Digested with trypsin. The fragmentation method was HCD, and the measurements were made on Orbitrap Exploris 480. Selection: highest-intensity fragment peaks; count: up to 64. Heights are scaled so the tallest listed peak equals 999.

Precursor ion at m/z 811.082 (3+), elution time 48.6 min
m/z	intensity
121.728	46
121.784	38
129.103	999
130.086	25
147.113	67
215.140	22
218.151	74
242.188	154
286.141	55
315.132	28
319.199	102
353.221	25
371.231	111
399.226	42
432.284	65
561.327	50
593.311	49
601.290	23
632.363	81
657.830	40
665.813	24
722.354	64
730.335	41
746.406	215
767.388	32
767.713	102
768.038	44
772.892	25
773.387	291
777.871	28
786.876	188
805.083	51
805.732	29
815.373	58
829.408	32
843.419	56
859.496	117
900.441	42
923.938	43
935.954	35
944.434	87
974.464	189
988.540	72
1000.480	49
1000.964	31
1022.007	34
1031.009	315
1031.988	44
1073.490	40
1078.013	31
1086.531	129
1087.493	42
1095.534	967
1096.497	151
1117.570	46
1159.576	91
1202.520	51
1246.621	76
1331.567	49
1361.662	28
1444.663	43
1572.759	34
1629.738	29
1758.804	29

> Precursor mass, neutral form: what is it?
Taking the proton mass 1.00728 off the m/z and then multiplying by 3 gives 2430.224 Da.

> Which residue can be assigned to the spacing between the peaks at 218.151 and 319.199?
gap=101.048; residue=threonine (T); residue mass=101.048

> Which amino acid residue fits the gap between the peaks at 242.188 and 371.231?
Observed difference: 129.043. Matching residue: glutamate (E). Residue mass: 129.043.

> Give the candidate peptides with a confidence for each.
{"IKELTERAEDEEELNAELTAK": 0.99}

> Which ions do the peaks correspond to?
147.113 is y1, 218.151 is y2, 319.199 is y3, 432.284 is y4, 561.327 is y5, 632.363 is y6, 746.406 is y7, 859.496 is y8, 988.540 is y9, 1117.570 is y10, 1246.621 is y11, 1361.662 is y12, 923.938 is y16^2, 974.464 is y17^2, 1031.009 is y18^2, 1095.534 is y19^2, 1159.576 is y20^2, 773.387 is y20^3, 242.188 is b2, 371.231 is b3, 593.311 is b10^2, 657.830 is b11^2, 722.354 is b12^2, 1572.759 is b13, 786.876 is b13^2, 843.419 is b14^2, 900.441 is b15^2, 935.954 is b16^2, 1000.480 is b17^2, 129.103 is y1-18, 130.086 is y1-17, 1022.007 is y18-18^2, 1086.531 is y19-18^2, 353.221 is b3-18, 777.871 is b13-18^2, 805.083 is precursor-18^3, 215.140 is int LT, 315.132 is int NAE